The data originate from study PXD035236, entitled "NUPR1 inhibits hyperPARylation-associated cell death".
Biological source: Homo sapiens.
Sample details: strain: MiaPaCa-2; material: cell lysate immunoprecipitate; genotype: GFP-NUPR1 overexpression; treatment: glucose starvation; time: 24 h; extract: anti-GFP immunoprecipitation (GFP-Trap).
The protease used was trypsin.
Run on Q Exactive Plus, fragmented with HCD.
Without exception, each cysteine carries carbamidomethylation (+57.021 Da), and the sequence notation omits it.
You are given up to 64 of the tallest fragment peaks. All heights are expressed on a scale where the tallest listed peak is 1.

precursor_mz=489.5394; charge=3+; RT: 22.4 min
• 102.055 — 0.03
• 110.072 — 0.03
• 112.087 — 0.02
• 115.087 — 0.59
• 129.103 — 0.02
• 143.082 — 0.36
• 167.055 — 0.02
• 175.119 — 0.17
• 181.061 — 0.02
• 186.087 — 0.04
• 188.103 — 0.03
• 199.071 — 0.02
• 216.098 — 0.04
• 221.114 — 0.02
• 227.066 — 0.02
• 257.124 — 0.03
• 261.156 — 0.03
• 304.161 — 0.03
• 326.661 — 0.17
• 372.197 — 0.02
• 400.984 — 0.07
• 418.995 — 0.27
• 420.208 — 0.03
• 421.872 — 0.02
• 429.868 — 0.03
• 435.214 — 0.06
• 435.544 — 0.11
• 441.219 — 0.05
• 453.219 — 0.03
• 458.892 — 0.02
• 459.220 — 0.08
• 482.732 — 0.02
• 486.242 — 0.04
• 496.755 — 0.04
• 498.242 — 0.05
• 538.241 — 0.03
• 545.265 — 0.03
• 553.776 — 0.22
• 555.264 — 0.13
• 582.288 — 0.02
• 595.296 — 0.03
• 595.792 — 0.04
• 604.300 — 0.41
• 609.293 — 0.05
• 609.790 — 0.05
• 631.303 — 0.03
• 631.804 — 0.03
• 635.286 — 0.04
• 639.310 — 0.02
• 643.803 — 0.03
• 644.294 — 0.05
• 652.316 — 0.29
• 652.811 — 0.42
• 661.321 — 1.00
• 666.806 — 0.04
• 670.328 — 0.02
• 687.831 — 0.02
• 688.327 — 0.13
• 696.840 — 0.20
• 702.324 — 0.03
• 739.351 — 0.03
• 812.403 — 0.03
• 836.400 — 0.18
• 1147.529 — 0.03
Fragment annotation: 261.156 (y3+ +GGK), 635.286 (y6+ +DCV), 482.732 (y9++ +SNK), 129.103 (y1-H2O+), 538.241 (y10-H2O++), 227.066 (b2-H2O+), 102.055 (a1+)
Match: EDEESNKDCVGGK
Est. probability: 90%
Elemental formula: C56H91N17O27S
Mass error: -1.9 ppm
Explained intensity: 3%
Backbone bonds with an ion: 3 of 12
Protein: E3 ubiquitin-protein ligase TRIP12 (TRIP12, Q14669)
Residues: 1403-1415
Species: Homo sapiens
Order not fixed by the main ion series: E1-E4, S5-K7, D8-V10, G11-K13